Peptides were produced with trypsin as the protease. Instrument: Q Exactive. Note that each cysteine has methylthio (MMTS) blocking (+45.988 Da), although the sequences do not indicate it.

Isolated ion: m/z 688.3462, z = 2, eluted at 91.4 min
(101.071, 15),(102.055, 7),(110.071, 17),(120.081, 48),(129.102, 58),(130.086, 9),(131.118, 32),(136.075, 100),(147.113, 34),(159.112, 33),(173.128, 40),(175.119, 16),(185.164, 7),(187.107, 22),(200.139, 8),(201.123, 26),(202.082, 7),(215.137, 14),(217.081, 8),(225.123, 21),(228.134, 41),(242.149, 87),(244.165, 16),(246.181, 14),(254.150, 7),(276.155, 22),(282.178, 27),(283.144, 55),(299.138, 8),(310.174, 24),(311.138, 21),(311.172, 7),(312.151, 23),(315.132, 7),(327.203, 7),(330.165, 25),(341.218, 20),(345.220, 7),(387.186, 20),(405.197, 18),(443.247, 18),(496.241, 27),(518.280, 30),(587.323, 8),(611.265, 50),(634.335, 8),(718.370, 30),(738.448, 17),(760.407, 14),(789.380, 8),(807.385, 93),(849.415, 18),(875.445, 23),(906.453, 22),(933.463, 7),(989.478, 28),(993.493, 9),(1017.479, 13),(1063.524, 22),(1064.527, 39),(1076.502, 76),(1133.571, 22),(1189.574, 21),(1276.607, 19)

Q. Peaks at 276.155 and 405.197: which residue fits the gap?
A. The spacing comes out at 129.042. That corresponds to glutamate (E), residue mass 129.043.

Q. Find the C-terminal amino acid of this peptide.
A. K (lysine).

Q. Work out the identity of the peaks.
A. y9+ 1076.502, y1-H2O+ 129.102, y1+ 147.113, a2+ 159.112, y4+ 518.280, y8+ 989.478, b3-H2O+ 282.178, y7+ 875.445, y2+ 276.155, b2+ 187.107, y3-H2O+ 387.186, y11+ 1276.607, y3+ 405.197, y6+ 760.407, y1-NH3+ 130.086, Imm-E 102.055

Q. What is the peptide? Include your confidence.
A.
* VSLSNDELLEEK 0.90

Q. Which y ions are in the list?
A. y1, y2, y3, y4, y6, y7, y8, y9 and y11.

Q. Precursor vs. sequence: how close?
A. Taking 688.3512 as the calculated m/z, the error equals -7.3 ppm.

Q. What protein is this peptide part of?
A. Intracellular protein transport protein USO1 (USO1, P25386), residues 1418 to 1429.